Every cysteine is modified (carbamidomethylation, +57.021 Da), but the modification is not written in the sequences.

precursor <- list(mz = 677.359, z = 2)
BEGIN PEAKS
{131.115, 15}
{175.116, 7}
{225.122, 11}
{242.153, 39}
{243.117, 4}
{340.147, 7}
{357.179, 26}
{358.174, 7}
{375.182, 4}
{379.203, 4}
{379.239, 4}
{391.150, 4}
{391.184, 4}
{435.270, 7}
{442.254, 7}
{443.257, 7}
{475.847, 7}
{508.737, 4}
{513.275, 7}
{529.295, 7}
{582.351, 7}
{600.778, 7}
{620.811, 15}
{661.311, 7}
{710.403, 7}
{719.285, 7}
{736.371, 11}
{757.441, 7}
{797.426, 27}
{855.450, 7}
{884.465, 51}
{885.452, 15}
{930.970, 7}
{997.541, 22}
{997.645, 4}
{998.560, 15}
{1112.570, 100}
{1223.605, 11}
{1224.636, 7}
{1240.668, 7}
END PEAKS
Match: IQDLSSQFFLR
How sure: 99%
PTMs: none
Formula: C62H96N16O18
Share of listed intensity explained: 64%
Residues the ladder does not order: F9-L10
Peaks accounted for:
BEGIN PEAKS
{131.115, 15} ?
{175.116, 7} y1
{225.122, 11} b2-17
{242.153, 39} b2
{243.117, 4} ?
{340.147, 7} b3-17
{357.179, 26} b3
{358.174, 7} ?
{375.182, 4} ?
{379.203, 4} ?
{379.239, 4} ?
{391.150, 4} ?
{391.184, 4} ?
{435.270, 7} y3
{442.254, 7} ?
{443.257, 7} ?
{475.847, 7} ?
{508.737, 4} ?
{513.275, 7} ?
{529.295, 7} ?
{582.351, 7} y4
{600.778, 7} ?
{620.811, 15} y10(2+)
{661.311, 7} ?
{710.403, 7} y5
{719.285, 7} ?
{736.371, 11} ?
{757.441, 7} ?
{797.426, 27} y6
{855.450, 7} ?
{884.465, 51} y7
{885.452, 15} ?
{930.970, 7} ?
{997.541, 22} y8
{997.645, 4} ?
{998.560, 15} ?
{1112.570, 100} y9
{1223.605, 11} y10-17
{1224.636, 7} ?
{1240.668, 7} ?
END PEAKS

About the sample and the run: Sample conditions: organism: Schwanniomyces etchellsii; strain: CECT 11406; material: yeast cells. Proteolysis: trypsin. MS/MS acquired on TripleTOF 6600+.